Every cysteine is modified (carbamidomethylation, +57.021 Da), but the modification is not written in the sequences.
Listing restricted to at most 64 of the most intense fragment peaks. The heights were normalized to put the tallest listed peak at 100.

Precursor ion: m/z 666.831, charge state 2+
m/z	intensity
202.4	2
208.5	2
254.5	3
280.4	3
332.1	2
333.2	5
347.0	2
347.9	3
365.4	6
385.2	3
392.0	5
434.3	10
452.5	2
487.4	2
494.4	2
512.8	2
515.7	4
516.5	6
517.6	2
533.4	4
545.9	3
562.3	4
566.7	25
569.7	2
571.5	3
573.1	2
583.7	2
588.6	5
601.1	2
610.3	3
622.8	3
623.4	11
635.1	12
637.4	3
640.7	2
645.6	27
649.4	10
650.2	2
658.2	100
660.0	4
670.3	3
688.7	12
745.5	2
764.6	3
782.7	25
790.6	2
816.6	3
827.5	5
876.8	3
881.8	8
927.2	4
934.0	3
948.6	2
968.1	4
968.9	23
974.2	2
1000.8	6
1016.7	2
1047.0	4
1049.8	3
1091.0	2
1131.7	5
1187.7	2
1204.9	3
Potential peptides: {"NSYSVHGAALGEK": "99%"}
PTMs: none; Chemical formula: C57H89N17O20; Theoretical neutral mass: 1331.6470 Da; Intensity explained: 66%; Backbone bonds with an ion: 8 of 12; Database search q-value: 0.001; Precursor neutral mass: 1331.647 Da; Residues the ladder does not order: N1-S2, A9-L10, G11-K13
Fragment ions: b2 (202.4), y3 (333.2), b3 (365.4), y8²⁺ (392.0), b4-H2O (434.3), b4 (452.5), b5-H2O (533.4), y11²⁺ (566.7), y6-NH3 (571.5), y6 (588.6), y7 (645.6), p-H2O²⁺ (658.2), b6 (688.7), b7 (745.5), y8-H2O (764.6), y8 (782.7), b8 (816.6), y9 (881.8), y10 (968.9), b10 (1000.8), y11 (1131.7)

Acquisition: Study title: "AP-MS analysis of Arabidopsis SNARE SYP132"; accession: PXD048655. Material from Arabidopsis thaliana was analysed. Plasma membrane fractions; GFP-trap co-immunoprecipitation; FASP tryptic digestion; nanoLC on a 50 cm C18 PepMap column with a 135 min gradient; Orbitrap Elite positive mode, top-3 CID/HCD data-dependent MS2. Peptides were generated by digestion with trypsin. How were the spectra acquired? On LTQ Orbitrap Elite, using CID. Fragments were measured at unit resolution, so match them within 0.5 m/z.